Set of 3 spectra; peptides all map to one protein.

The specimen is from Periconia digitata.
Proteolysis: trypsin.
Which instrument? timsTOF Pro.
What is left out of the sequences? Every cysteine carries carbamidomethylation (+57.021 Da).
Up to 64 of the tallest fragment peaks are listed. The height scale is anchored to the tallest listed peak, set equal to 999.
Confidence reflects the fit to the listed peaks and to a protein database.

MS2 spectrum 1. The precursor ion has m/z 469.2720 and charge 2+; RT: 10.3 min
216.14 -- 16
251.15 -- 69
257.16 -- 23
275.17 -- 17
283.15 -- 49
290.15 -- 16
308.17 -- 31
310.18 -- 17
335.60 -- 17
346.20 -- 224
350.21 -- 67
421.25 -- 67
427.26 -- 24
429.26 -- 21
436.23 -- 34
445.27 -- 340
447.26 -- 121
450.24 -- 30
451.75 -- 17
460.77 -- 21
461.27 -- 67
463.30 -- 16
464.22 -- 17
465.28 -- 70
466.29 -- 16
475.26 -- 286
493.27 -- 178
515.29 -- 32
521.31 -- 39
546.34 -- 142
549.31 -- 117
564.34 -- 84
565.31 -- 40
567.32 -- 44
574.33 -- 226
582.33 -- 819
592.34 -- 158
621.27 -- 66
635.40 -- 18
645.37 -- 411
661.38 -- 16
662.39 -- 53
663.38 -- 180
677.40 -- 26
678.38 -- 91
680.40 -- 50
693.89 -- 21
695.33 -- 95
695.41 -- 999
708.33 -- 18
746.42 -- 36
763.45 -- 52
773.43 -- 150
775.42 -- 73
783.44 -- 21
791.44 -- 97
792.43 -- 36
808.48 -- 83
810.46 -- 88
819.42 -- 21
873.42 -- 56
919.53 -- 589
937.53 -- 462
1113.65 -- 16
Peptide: EILHVAQK
Match confidence: secure, 99%
Fragment matches: 275.17 (y2), 346.20 (y3), 445.27 (y4), 582.33 (y5), 695.41 (y6), 493.27 (b4), 592.34 (b5), 663.38 (b6), 427.26 (y4-H2O), 283.15 (y5-NH3++), 678.38 (y6-NH3), 475.26 (b4-H2O), 574.33 (b5-H2O), 645.37 (b6-H2O), 773.43 (b7-H2O), 465.28 (a4), 564.34 (a5), 937.53 (prec), 251.15 (int. LH), 421.25 (int. LHVA), 436.23 (int. HVAQ), 463.30 (int. ILHV)

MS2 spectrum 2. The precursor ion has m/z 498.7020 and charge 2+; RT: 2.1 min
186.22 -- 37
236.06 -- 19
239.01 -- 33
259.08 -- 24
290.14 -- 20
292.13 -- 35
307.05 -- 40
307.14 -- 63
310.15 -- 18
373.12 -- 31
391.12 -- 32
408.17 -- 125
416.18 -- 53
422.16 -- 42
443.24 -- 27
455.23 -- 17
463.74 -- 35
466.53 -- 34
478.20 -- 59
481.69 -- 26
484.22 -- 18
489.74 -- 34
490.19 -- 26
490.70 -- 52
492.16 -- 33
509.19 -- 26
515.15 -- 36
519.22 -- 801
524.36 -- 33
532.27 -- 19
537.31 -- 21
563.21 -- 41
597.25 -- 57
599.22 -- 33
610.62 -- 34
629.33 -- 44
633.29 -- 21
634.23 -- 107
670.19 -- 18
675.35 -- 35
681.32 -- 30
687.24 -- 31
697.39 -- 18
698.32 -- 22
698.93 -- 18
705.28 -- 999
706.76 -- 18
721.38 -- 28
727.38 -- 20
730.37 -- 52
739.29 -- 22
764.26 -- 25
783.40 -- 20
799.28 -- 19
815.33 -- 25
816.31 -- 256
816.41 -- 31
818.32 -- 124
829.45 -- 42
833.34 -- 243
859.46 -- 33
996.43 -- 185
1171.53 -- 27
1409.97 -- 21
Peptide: YQADPDCK
Match confidence: secure, 99%
Fragment matches: 307.14 (y2), 422.16 (y3), 519.22 (y4), 634.23 (y5), 705.28 (y6), 833.34 (y7), 292.13 (b2), 478.20 (b4), 815.33 (y7-H2O), 816.31 (y7-NH3), 408.17 (y7-H2O++), 490.19 (prec-NH3++), 373.12 (int. PDC)

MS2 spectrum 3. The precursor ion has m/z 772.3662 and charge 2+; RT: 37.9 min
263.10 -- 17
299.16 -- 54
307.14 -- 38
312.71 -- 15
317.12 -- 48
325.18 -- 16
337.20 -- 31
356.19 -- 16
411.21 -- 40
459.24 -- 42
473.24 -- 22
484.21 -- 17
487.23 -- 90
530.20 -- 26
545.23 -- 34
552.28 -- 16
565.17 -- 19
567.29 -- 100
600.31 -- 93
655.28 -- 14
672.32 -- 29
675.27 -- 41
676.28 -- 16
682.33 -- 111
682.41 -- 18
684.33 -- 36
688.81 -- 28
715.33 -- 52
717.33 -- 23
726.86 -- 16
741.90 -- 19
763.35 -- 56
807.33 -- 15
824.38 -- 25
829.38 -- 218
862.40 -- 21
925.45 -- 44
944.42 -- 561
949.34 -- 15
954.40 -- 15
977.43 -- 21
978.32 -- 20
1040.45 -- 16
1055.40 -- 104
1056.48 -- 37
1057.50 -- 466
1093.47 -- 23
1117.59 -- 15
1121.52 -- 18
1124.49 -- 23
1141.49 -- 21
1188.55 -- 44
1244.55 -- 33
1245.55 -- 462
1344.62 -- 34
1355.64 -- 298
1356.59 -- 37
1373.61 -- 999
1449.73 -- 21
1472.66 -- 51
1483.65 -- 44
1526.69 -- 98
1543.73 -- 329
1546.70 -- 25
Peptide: AVQGMLDFDFICK
Match confidence: secure, 99%
Fragment matches: 307.14 (y2), 567.29 (y4), 682.33 (y5), 829.38 (y6), 944.42 (y7), 1057.50 (y8), 1188.55 (y9), 1245.55 (y10), 1373.61 (y11), 1472.66 (y12), 356.19 (b4), 487.23 (b5), 600.31 (b6), 715.33 (b7), 862.40 (b8), 977.43 (b9), 1124.49 (b10), 1040.45 (y8-NH3), 1356.59 (y11-NH3), 459.24 (a5), 763.35 (prec-H2O++), 263.10 (int. DF)

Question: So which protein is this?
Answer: ATP citrate synthase (PDIGIT_LOCUS504, A0A9W4XD58).

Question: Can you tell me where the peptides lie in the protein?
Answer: AVQGMLDFDFICK (60-72), EILHVAQK (160-167), YQADPDCK (256-263).

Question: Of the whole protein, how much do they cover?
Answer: A total of 29 of 666 residues (4%).